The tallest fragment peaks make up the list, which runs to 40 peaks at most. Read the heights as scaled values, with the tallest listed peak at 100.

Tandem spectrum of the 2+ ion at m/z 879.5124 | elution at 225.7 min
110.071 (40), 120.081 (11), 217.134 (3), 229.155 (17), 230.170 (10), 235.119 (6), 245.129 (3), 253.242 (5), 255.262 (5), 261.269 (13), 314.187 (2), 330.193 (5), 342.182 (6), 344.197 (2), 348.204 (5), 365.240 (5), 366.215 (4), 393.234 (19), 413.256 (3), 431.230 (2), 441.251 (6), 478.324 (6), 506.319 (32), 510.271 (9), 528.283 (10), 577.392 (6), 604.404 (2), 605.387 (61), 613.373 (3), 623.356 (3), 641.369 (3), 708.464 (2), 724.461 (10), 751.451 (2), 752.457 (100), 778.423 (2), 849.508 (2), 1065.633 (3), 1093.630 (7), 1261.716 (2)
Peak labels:
- y2, 229.155
- y3, 366.215
- b1, 393.234
- b2, 506.319
- b3, 605.387
- b4, 752.457
- b5, 849.508
- b7, 1093.630
- y3-18, 348.204
- b9-18, 1261.716
- a1, 365.240
- a2, 478.324
- a3, 577.392
- a4, 724.461
- a7, 1065.633
- internal FP-28, 217.134
- internal HP, 235.119
- internal FP, 245.129
- internal FPP, 342.182
- internal VFP, 344.197
- internal PFVS, 431.230
- internal VFPP, 441.251
- internal PPFVS, 528.283
- internal PPFVSI, 641.369
- immonium H, 110.071
- immonium F, 120.081
- tag ion, 230.170
Candidates, best first:
1. (+229.16)-YIVFPPFVSIHPL	0.99
Mods: a TMT 6/10/11-plex tag on the N-terminus; Theoretical neutral mass: 1757.0119 Da; Cleavages seen: 8 of 12; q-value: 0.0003; Taxon: Mytilus galloprovincialis

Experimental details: This one is from Mytilus galloprovincialis. Recorded for this sample: run type: fraction series; material: gills; mixed conditions: control, solvent control (acetone) and TDCPP 10 µg/L at 7 and 28 days; extract: high pH reversed-phase peptide fraction; fraction: fraction 8. Cleavage enzyme: trypsin. Recorded on LTQ Orbitrap Elite.